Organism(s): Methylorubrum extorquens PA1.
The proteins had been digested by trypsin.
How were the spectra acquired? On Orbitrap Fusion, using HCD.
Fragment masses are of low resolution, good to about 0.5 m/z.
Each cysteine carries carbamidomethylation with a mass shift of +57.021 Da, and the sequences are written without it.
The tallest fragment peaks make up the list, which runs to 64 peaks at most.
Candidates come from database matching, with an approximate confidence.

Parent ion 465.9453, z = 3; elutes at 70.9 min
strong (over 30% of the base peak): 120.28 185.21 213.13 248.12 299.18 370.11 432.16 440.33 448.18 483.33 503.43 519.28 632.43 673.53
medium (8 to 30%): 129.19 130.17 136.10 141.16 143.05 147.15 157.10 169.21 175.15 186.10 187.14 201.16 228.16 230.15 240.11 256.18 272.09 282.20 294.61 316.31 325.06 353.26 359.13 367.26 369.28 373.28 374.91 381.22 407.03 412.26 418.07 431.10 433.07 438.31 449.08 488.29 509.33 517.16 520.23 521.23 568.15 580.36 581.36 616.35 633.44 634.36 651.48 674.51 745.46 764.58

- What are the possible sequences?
  1. LNALAPAILAAETK | 0.99

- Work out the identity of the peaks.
  y1	147.15
y2	248.12
y4	448.18
y5	519.28
y6	632.43
y7	745.46
y7(2+)	373.28
b2	228.16
b3	299.18
b4	412.26
b5	483.33
b6	580.36
b7	651.48
b8	764.58
y2-18	230.15
b3-17	282.20
y4 M+1	449.08
y5 M+1	520.23
y6 M+1	633.44